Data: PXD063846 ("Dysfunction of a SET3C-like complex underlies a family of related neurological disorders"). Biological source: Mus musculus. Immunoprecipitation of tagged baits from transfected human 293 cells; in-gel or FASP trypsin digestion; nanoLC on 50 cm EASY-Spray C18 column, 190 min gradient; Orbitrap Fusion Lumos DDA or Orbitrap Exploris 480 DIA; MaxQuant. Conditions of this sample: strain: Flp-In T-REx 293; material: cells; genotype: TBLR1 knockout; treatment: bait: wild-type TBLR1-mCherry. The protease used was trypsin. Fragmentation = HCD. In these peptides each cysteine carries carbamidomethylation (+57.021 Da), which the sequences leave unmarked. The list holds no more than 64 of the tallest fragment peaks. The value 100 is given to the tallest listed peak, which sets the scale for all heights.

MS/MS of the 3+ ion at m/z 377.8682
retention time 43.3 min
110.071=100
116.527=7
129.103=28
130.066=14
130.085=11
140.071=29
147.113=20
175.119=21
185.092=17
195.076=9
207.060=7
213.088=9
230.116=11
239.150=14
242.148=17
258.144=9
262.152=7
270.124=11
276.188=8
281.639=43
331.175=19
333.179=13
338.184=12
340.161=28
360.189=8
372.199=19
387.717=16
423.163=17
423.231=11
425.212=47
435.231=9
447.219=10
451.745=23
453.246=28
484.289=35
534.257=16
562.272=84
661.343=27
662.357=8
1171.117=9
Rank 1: QTGALVHSYR
Certainty: secure
Next best: -
PTMs: none
Formula: C49H78N16O15
Precursor mass error: -0.4 ppm
Bonds covered: 8 of 9
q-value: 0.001
Protein match: F-box-like/WD repeat-containing protein TBL1XR1 (Tbl1xr1, Q8BHJ5)
Location: 472-481
Organism: Mus musculus
Neutral mass: 1130.583 Da
Cleavage: one end was not made by the enzyme
Fragment annotation:
mz,ion
110.071,immonium H
562.272,y4
425.212,y3
281.639,y4^2+
340.161,b4-18
453.246,b5-18
661.343,y5
451.745,y8^2+
175.119,y1
331.175,y5^2+
242.148,internal GAL
387.717,y6^2+
338.184,y2
230.116,b2
423.231,y7^2+
213.088,b2-17